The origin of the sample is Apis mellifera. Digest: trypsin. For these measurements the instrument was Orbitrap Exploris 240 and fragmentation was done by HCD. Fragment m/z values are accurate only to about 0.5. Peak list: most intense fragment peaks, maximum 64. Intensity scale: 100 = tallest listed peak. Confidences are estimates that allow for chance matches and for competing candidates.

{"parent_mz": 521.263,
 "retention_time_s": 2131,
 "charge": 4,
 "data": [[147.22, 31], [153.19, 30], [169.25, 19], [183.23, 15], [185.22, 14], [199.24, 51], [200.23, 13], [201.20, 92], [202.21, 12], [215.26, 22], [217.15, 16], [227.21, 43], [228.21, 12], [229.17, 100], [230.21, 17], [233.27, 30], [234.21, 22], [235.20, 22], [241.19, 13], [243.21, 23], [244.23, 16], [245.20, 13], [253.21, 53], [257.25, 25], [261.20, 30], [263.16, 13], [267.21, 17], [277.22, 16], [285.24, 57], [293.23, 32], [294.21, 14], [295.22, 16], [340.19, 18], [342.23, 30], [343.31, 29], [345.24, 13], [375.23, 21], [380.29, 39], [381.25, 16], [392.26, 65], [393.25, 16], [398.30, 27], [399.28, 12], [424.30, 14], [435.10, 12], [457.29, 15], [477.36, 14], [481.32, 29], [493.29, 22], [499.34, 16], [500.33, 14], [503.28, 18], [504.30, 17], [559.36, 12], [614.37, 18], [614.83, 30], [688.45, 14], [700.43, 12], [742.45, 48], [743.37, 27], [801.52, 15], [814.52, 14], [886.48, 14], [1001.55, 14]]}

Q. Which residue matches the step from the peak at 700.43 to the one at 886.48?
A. A residue mass of 186.08, that of tryptophan (W), matches the observed gap of 186.05.

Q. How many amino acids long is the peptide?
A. The peptide has 17 residues.

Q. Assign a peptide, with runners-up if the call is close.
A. {"HFLTQDLPEDWDKNPVK": "confident"}

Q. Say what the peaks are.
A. 147.22 y1, 229.17 y4 2+ or y2-NH3, 257.25 a2, 267.21 b2-H2O, 285.24 b2, 293.23 y5 2+, 343.31 y3, 380.29 b3-H2O, 398.30 b3, 457.29 y4, 481.32 b4-H2O, 499.34 b4, 614.37 y10 2+, 700.43 y6, 742.45 b6, 743.37 b6 isotope, 886.48 y7, 1001.55 y8

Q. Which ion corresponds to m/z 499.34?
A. m/z 499.34 is assigned as b4, that is, the first 4 residues (HFLT), charge 1+.

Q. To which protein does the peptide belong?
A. Protein disulfide-isomerase (LOC551435, A0A7M7SQD3), residues 352 to 368.